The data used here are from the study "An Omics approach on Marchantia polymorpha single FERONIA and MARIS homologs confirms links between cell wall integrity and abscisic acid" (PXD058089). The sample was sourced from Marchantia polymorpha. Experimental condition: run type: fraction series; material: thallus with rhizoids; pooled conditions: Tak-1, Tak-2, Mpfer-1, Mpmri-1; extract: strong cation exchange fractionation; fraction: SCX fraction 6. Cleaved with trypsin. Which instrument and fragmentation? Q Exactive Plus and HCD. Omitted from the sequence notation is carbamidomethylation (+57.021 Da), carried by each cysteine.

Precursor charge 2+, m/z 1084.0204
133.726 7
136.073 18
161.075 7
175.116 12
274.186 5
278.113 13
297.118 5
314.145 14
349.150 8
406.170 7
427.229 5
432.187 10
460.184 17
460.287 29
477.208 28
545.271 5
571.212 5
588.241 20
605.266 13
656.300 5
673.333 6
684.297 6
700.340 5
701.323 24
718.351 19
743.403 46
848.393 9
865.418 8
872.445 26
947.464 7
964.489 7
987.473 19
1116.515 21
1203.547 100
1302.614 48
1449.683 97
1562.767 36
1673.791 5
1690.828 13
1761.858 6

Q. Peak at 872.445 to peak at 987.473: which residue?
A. The residue mass of aspartate (D) is 115.027, which matches the gap of 115.028.

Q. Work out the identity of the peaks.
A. 274.19 y2 +VR; 460.29 y4 +SV; 743.40 y7 +PAD; 872.45 y8 +E; 987.47 y9 +D; 1116.52 y10 +E; 1203.55 y11 +S; 1302.61 y12 +V; 1449.68 y13 +F; 1562.77 y14 +I; 1690.83 y15 +Q; 1761.86 y16 +A; 406.17 b4; 477.21 b5 +A; 605.27 b6 +Q; 718.35 b7 +I; 865.42 b8 +F; 964.49 b9 +V; 1673.79 y15-NH3; 460.18 b5-NH3; 588.24 b6-NH3; 700.34 b7-H2O; 701.32 b7-NH3; 848.39 b8-NH3; 947.46 b9-NH3; 278.11 int YN; 314.15 int NAQ; 349.15 int AYN; 427.23 int NAQI; 136.07 Y immonium

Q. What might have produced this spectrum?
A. GAYNAQIFVSEDEPADSVVR
How sure: secure

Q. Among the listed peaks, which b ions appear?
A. b4, b5, b6, b7, b8 and b9.

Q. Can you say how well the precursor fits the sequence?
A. The calculated m/z comes out at 1084.0187, for an error of +1.5 ppm.